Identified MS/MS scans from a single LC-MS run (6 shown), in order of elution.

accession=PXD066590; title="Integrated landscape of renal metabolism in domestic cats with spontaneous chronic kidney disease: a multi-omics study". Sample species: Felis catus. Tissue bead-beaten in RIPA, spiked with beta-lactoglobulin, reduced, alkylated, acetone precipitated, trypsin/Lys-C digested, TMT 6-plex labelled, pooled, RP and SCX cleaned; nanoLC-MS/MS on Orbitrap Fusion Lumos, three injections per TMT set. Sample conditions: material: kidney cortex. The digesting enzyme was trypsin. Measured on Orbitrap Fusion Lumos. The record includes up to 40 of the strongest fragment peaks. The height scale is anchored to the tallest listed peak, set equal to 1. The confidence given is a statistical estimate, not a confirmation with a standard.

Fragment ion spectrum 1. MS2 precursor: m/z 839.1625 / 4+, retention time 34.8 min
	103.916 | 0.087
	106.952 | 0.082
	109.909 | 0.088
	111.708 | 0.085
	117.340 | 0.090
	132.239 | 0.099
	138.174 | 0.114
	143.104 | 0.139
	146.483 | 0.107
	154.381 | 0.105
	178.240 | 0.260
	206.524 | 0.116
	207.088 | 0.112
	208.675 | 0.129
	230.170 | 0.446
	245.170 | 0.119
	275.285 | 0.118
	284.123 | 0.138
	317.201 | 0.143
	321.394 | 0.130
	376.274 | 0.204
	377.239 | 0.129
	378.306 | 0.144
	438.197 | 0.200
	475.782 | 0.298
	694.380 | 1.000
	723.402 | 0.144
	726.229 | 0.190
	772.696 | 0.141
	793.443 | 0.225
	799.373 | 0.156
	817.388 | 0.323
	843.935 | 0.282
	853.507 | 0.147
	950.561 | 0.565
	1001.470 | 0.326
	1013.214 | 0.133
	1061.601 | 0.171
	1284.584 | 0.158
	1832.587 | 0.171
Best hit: [+229.1629]-SPGDGSSPSPADQPSAPSDPPDQPPAAHTK[+229.1629]
Chance of being right: 0.90
Also possible: nothing close
Assigned peaks: 376.274 y1, 853.507 y6, 950.561 y7, 475.782 y7++, 694.380 y11++, 843.935 y14++, 317.201 b1, 817.388 b7, 1001.470 b9, 1284.584 b12, 1061.601 y8-NH3, 799.373 b7-H2O, 284.123 int(PAD), 438.197 int(PPDQ), 230.170 intact tag

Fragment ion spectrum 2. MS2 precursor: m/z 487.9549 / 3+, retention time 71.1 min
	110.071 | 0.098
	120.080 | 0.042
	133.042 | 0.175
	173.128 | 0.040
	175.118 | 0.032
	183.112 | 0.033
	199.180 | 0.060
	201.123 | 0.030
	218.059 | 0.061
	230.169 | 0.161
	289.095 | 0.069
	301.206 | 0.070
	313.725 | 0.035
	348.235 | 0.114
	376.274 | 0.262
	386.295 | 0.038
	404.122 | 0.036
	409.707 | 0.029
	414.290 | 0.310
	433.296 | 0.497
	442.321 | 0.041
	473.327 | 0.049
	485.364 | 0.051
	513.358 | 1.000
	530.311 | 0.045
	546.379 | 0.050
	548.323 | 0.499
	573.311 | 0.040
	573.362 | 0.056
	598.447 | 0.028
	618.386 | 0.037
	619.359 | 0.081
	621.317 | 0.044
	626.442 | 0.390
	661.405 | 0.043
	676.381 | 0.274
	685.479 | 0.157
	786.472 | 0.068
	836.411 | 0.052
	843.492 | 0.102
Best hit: [+229.1629]-AIVIC[+57.0215]GADGK[+229.1629]
Chance of being right: 0.99
Also possible: nothing close
Assigned peaks: 376.274 y1, 433.296 y2, 548.323 y3, 619.359 y4, 676.381 y5, 836.411 y6, 301.206 b1, 414.290 b2, 513.358 b3, 626.442 b4, 786.472 b5, 843.492 b6, 530.311 y3-H2O, 409.707 y6-H2O++, 386.295 a2, 485.364 a3, 598.447 a4, 218.059 int(C[+57.0215]G), 289.095 int(C[+57.0215]GA), 404.122 int(C[+57.0215]GAD), 133.042 immonium C(cam), 230.169 intact tag

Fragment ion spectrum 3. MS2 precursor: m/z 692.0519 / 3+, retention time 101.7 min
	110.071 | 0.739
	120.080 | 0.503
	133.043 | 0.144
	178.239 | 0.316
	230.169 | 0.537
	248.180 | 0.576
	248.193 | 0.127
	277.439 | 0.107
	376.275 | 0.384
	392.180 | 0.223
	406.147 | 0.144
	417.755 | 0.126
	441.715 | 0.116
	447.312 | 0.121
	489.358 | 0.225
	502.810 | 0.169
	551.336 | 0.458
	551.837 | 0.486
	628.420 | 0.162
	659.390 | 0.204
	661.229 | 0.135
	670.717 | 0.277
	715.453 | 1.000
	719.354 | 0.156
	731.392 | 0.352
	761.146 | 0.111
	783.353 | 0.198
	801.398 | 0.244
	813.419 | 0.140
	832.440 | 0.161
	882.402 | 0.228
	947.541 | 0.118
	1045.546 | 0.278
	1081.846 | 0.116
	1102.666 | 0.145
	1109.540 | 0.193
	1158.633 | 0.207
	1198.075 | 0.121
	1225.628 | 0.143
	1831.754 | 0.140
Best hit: [+229.1629]-GGYM[+15.9949]EVINLHPEIK[+229.1629]
Chance of being right: 0.90
Also possible: nothing close
Assigned peaks: 376.275 y1, 489.358 y2, 715.453 y4, 783.353 b5, 1109.540 b8, 417.755 y5-H2O++, 719.354 b5-CH4SO, 1045.546 b8-CH4SO, 1158.633 b9-CH4SO, 670.717 precursor-CH4SO+++, 110.071 immonium H, 230.169 intact tag

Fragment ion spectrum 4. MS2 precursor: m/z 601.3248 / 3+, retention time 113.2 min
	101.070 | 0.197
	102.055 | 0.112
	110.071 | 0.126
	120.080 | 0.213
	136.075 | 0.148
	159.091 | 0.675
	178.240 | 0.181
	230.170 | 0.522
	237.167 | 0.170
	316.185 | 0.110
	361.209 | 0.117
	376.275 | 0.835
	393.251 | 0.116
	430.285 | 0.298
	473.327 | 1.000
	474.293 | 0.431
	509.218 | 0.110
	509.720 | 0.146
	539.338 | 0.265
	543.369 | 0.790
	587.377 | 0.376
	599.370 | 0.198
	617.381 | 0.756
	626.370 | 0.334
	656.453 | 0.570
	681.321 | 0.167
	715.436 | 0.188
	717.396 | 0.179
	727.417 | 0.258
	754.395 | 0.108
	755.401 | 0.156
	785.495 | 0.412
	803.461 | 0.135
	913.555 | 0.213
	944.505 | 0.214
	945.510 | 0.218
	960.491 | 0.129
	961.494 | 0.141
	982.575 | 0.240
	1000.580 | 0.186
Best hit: [+229.1629]-MLIQNDMTSYK[+229.1629]
Chance of being right: 0.99
Also possible: nothing close
Assigned peaks: 376.275 y1, 539.338 y2, 626.370 y3, 727.417 y4, 361.209 b1, 474.293 b2, 587.377 b3, 715.436 b4, 944.505 b6, 101.070 immonium Q, 136.075 immonium Y, 230.170 intact tag, 945.510 b6 iso1

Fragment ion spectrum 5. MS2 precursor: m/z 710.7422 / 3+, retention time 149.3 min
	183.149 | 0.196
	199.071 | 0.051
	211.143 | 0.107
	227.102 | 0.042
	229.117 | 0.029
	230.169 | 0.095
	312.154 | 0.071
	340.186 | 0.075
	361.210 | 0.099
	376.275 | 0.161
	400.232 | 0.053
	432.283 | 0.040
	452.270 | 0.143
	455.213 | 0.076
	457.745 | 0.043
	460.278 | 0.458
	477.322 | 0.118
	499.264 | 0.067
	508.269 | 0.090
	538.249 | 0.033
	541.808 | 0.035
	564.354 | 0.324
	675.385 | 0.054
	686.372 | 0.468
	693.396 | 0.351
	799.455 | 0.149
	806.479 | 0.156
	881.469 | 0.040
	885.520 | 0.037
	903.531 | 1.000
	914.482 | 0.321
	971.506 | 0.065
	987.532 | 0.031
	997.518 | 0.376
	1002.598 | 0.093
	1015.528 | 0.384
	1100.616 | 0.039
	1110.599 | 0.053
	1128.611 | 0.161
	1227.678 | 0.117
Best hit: [+229.1629]-MVPELDTIVPLESTK[+229.1629]
Chance of being right: 0.99
Also possible: nothing close
Assigned peaks: 376.275 y1, 477.322 y2, 564.354 y3, 693.396 y4, 806.479 y5, 903.531 y6, 452.270 y6++, 1002.598 y7, 361.210 b1, 460.278 b2, 686.372 b4, 799.455 b5, 914.482 b6, 1015.528 b7, 1128.611 b8, 1227.678 b9, 675.385 y4-H2O, 997.518 b7-H2O, 1110.599 b8-H2O, 432.283 a2, 987.532 a7, 1100.616 a8, 183.149 int(PL-CO), 211.143 int(PL), 227.102 int(PE), 229.117 int(LD), 340.186 int(PEL), 455.213 int(PELD), 230.169 intact tag

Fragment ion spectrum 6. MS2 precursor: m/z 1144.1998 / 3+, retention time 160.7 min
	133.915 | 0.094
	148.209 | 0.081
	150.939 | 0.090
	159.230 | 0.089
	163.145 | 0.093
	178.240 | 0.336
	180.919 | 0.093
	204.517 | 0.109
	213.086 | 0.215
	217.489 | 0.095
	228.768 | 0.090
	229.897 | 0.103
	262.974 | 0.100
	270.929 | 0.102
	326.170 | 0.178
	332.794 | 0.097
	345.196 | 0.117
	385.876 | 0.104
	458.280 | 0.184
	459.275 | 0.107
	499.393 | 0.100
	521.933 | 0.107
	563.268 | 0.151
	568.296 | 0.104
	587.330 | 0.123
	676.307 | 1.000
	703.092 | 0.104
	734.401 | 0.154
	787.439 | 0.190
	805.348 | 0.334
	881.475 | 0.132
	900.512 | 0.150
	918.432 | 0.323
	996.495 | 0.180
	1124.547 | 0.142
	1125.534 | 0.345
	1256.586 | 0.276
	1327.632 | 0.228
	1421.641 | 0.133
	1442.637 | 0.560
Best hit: [+229.1629]-TQQFFDEMADPDLLEESSSLLEPSEMGR
Chance of being right: 0.90
Also possible: nothing close
Assigned peaks: 676.307 y6, 805.348 y7, 918.432 y8, 1421.641 y13, 459.275 b2, 587.330 b3, 734.401 b4, 881.475 b5, 996.495 b6, 1125.534 b7, 1256.586 b8, 1327.632 b9, 1442.637 b10, 213.086 int(DP), 326.170 int(PDL), 568.296 int(PDLLE)